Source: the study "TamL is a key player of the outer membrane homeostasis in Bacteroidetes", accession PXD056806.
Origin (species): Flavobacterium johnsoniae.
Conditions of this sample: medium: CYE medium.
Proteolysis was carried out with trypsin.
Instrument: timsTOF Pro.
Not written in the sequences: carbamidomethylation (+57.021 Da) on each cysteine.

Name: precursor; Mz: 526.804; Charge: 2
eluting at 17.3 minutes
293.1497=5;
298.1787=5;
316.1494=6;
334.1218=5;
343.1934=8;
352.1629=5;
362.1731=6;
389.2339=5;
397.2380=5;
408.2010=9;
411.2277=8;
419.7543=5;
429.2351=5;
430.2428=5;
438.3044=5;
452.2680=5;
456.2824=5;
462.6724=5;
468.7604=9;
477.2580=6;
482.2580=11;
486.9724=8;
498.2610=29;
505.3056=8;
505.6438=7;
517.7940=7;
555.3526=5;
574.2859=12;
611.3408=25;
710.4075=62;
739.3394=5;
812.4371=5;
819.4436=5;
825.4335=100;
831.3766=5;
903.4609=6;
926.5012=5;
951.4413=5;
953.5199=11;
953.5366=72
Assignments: 498.2610 (y4) | 611.3408 (y5 +I) | 710.4075 (y6 +V) | 825.4335 (y7 +D) | 953.5366 (y8 +K) | 343.1934 (b3 +VKD) | 555.3526 (b5 +VI) | 468.7604 (y8-NH3^2+) | 517.7940 (prec-H2O^2+) | 429.2351 (int. DVIT) | 456.2824 (int. KDVI)
Peptide: VKDVITYSK
Estimated confidence: 0.99
Monoisotopic mass: 1051.5914 Da | Stretches of unproven order: T6-K9